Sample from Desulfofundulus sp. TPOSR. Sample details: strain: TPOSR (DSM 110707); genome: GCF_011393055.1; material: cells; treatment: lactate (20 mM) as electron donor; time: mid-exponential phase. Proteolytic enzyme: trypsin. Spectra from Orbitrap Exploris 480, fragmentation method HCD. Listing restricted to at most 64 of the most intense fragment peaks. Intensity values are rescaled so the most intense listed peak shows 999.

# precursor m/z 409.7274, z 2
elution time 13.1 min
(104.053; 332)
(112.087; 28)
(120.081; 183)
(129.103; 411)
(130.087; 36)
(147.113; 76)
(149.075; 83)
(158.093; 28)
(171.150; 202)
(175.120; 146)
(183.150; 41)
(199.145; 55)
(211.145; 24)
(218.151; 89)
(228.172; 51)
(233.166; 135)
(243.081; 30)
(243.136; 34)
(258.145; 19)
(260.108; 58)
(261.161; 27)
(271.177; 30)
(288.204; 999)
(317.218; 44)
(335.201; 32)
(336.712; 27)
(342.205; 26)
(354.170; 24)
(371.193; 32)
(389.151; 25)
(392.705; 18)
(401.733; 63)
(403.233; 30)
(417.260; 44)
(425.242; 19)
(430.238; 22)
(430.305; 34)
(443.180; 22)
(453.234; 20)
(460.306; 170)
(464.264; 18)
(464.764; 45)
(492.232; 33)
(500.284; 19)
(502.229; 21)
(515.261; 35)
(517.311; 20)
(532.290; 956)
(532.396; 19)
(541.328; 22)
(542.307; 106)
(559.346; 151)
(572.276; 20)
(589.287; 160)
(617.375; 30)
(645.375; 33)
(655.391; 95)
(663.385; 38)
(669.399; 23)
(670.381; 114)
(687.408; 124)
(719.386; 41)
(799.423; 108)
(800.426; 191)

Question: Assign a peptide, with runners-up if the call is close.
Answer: MQELVAK
Confidence in the match: 99%
Other possibilities: n/a

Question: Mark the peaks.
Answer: {"104.05": "Imm-M", "129.10": "y(1)-H2O", "130.09": "y(1)-NH3", "147.11": "y(1)", "218.15": "y(2)", "243.08": "b(2)-NH3", "260.11": "b(2)", "317.22": "y(3)", "335.20": "y(6)-H2O²⁺", "389.15": "b(3)", "430.31": "y(4)", "502.23": "b(4)", "559.35": "y(5)", "669.40": "y(6)-H2O", "670.38": "y(6)-NH3", "687.41": "y(6)"}

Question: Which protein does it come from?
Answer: Predicted ATPase of the ABC class (SAMN02745219_00454, A0A1M6BNC2, Desulfofundulus thermosubterraneus), residues 367 to 373.

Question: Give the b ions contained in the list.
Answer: b2, b3 and b4.